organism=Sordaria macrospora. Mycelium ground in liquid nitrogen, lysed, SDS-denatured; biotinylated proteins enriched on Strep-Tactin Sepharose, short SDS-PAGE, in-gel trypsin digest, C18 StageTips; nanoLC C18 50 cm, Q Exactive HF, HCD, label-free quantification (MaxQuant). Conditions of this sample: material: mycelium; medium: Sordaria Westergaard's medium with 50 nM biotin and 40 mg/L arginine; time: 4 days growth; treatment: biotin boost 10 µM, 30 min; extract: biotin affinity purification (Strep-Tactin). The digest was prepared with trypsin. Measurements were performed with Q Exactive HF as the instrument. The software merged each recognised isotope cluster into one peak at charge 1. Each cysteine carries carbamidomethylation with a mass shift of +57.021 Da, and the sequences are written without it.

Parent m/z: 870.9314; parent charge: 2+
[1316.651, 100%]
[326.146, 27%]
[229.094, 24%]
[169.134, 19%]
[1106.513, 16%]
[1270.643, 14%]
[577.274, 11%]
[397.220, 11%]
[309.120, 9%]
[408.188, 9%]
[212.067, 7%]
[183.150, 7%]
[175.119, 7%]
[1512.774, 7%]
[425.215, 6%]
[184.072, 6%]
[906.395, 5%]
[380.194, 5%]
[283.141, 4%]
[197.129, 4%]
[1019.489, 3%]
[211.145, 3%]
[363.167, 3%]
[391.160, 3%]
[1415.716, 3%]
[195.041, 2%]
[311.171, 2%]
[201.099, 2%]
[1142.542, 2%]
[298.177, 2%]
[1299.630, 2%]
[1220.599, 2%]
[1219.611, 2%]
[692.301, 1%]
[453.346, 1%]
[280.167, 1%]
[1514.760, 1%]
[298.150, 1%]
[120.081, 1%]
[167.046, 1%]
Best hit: NNPVPISIS[Formyl]VDTWDR
Probability correct: 90%
Modified residues: formylation on S9
Elemental formula: C76H117N21O26
Error: +0.2 ppm
Share of listed intensity explained: 86%
Backbone bonds with an ion: 9 of 14
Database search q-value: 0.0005
Organism: Sordaria macrospora
Stretches of unproven order: P5-I6, S9-V10, T12-D14
Interpreted peaks: y1+ 175.119; y4+ 577.274; y5+ 692.301; y7+ 906.395; y8+ 1019.489; y9+ 1106.513; y11+ 1316.651; y12+ 1415.716; y13+ 1512.774; b2+ 229.094; b3+ 326.146; b4+ 425.215; y11-NH3+ 1299.630; b2-NH3+ 212.067; b3-NH3+ 309.120; b4-NH3+ 408.188; a2+ 201.099; a3+ 298.150; a4+ 397.220; PV-CO internal 169.134; PI-CO internal 183.150; PV internal 197.129; PI internal 211.145; PIS-H2O internal 280.167; PIS internal 298.177; NPV internal 311.171